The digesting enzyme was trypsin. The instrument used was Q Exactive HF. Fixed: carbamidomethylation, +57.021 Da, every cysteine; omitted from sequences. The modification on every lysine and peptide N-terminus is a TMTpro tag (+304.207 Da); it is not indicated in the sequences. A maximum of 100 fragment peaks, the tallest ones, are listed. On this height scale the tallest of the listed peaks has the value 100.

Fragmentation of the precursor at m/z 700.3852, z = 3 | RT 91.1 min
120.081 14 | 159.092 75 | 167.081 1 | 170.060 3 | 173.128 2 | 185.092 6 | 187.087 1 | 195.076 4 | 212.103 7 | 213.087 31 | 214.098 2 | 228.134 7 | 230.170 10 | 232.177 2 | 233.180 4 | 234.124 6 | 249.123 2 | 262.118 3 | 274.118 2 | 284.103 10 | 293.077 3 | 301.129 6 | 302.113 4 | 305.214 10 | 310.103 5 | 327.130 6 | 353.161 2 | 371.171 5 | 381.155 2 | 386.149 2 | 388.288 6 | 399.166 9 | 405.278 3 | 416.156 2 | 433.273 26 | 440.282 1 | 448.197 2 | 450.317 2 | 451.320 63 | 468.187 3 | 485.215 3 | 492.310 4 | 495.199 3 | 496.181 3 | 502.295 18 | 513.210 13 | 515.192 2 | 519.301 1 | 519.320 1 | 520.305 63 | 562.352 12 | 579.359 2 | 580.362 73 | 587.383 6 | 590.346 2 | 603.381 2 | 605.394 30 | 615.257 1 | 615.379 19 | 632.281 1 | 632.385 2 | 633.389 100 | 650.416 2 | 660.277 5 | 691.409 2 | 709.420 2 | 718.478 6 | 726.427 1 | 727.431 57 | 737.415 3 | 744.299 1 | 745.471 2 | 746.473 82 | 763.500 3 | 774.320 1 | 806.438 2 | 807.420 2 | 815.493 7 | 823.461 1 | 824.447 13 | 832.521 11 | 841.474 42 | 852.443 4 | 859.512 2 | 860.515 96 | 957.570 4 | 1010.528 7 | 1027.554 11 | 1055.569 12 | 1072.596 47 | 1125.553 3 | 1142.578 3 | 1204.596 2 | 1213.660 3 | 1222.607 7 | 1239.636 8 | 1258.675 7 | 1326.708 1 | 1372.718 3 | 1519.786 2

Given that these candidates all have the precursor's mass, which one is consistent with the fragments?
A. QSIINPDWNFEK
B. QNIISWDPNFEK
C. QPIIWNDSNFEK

A
b and y ions matched: 17 for A, 10 for B and 8 for C.

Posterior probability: 99%
Fragment matches:
633.389 b3
860.515 b5
746.473 b4
159.092 immonium W
580.362 y2
451.320 y1
520.305 b2
727.431 y3
1072.596 b7
841.474 y4
213.087 int PD
605.394 a3
433.273 b1
615.379 b3-H2O
502.295 b2-H2O
120.081 immonium F
513.210 int NPDW
824.447 y4-NH3
562.352 y2-H2O
1055.569 b7-NH3
832.521 a5
1027.554 y5
305.214 cleaved tag
399.166 int PDW
1239.636 y7
228.134 int IN
1222.607 y7-NH3
1010.528 y5-NH3
212.103 int NP
1258.675 b8
718.478 a4
185.092 int PD-CO
301.129 int WN
327.130 int NPD
234.124 int NF-CO
660.277 int PDWNF
492.310 a2
957.570 b6
302.113 int DW
1142.578 y6
1125.553 y6-NH3
405.278 a1
1372.718 b9
262.118 int NF
709.420 y3-H2O
274.118 int DW-CO
1519.786 b10
448.197 int WNF
416.156 int DWN
823.461 y4-H2O